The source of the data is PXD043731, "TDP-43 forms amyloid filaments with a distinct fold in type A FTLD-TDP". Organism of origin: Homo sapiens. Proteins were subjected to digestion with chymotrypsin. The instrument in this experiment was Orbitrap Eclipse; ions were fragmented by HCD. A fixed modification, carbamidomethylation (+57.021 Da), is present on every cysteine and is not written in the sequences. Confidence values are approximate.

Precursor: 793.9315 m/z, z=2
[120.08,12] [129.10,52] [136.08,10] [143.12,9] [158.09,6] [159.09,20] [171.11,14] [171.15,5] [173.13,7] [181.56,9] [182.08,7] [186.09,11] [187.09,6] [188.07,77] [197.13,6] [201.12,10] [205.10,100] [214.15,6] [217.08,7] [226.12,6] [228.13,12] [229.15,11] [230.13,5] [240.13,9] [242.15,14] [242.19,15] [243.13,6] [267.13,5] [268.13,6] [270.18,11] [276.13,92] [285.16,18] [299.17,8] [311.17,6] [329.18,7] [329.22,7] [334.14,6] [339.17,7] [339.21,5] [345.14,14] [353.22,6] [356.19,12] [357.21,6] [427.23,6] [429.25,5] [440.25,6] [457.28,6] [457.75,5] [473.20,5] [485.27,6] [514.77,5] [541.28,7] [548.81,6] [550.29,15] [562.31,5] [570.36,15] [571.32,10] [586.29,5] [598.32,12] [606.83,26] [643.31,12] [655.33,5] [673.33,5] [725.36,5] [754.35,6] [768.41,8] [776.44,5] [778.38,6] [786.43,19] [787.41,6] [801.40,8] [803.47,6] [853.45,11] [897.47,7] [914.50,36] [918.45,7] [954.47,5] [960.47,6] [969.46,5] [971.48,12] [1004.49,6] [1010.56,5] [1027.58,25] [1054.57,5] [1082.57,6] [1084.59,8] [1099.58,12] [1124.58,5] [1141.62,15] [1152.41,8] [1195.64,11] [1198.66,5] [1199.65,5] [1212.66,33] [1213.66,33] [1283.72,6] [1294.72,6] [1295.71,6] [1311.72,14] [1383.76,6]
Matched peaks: 159.09 [imm W], 187.09 [y1-H2O], 205.10 [y1], 242.15 [internal-AVA], 242.19 [b2], 276.13 [y2], 285.16 [internal-NAV], 299.17 [internal-INA], 311.17 [internal-SIQ-H2O], 329.18 [internal-SIQ], 329.22 [b3], 345.14 [internal-QSE], 356.19 [internal-QIN], 427.23 [internal-QINA], 457.75 [b8^2], 473.20 [internal-QSEQ], 562.31 [b10-H2O^2], 570.36 [b5], 571.32 [b10^2], 598.32 [b11-NH3^2], 606.83 [b11^2], 897.47 [b8-NH3], 914.50 [b8], 1027.58 [b9], 1141.62 [b10], 1195.64 [b11-NH3], 1212.66 [b11], 1213.66 [b11 13C], 1311.72 [b12]
Peptide call: IKSIQSEQINAVAW, almost certain, 98%
Modifications: none
Elemental formula: C71H115N19O22
Cleavages seen: 9 of 13
Taxon: Homo sapiens